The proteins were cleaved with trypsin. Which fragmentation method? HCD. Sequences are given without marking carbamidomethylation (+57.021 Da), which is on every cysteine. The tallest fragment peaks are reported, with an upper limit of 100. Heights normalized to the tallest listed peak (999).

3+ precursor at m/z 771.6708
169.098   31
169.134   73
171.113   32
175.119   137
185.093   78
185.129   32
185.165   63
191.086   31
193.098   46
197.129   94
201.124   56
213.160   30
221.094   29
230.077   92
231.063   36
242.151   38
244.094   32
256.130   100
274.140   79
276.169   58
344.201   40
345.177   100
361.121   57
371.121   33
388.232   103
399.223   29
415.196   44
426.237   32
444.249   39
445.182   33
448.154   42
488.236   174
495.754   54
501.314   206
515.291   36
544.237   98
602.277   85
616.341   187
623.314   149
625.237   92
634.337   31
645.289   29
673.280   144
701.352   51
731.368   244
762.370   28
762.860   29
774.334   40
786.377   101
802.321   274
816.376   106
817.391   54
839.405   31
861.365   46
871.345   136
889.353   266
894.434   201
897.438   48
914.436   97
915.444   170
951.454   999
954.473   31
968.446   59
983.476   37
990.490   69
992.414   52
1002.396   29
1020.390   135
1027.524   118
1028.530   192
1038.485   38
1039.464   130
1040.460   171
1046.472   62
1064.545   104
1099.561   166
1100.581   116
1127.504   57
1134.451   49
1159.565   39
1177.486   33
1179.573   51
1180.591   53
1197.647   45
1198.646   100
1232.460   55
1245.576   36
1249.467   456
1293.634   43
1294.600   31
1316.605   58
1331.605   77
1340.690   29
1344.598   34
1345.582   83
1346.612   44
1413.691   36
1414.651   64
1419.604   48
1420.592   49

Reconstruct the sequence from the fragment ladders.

Precursor m/z = 771.6708, charge = 3+, neutral mass = 2311.991 Da.

y ladder as read from the C-terminus, with water plus a proton (19.018) as the base:
y1 175.119: +156.101 = R
y? 388.232: +213.113 = a gap that may be G + R, or N + V (this step gives no order)
y? 501.314: +113.082 = L/I
y? 616.341: +115.027 = D
y? 731.368: +115.027 = D
y? 894.434: +163.066 = Y
y? 951.454: +57.020 = G
y? 1064.545: +113.091 = L/I
y? 1179.573: +115.028 = D
Last y ion to whole peptide (MH+): 1133.42 = a stretch of undetermined residues

b ladder, starting at 1.007 for a proton, read from the N-terminus:
b? 415.196: +414.189 = a stretch of undetermined residues
b? 544.237: +129.041 = E
b? 673.280: +129.043 = E
b? 802.321: +129.041 = E
b? 889.353: +87.032 = S
b? 1020.390: +131.037 = M
b? 1134.451: +114.061 = N
b? 1249.467: +115.016 = D

Result: (414.189 Da)EEESMNDLGYDDL(213.113 Da)R, incomplete where a mass is shown. L is written for L/I.

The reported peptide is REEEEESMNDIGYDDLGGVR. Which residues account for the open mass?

414.189 Da is REE, whose residues add up to 414.186.
213.113 Da is GGV, whose residues add up to 213.111.
Peptide mass: 2311.986 Da (calculated).

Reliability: 0.99
Matched peaks:
* 171.113 = int. IG
* 175.119 = y1+
* 193.098 = int. GY-CO
* 221.094 = int. GY
* 230.077 = int. ND
* 231.063 = int. DD
* 361.121 = int. MND
* 388.232 = y4+
* 415.196 = b3+
* 445.182 = b7++
* 448.154 = int. SMND
* 501.314 = y5+
* 544.237 = b4+
* 616.341 = y6+
* 625.237 = b10++
* 645.289 = a5+
* 673.280 = b5+
* 731.368 = y7+
* 774.334 = a6+
* 802.321 = b6+
* 861.365 = a7+
* 871.345 = b7-H2O+
* 889.353 = b7+
* 894.434 = y8+
* 951.454 = y9+
* 1002.396 = b8-H2O+
* 1020.390 = b8+
* 1064.545 = y10+
* 1134.451 = b9+
* 1179.573 = y11+
* 1232.460 = b10-NH3+
* 1249.467 = b10+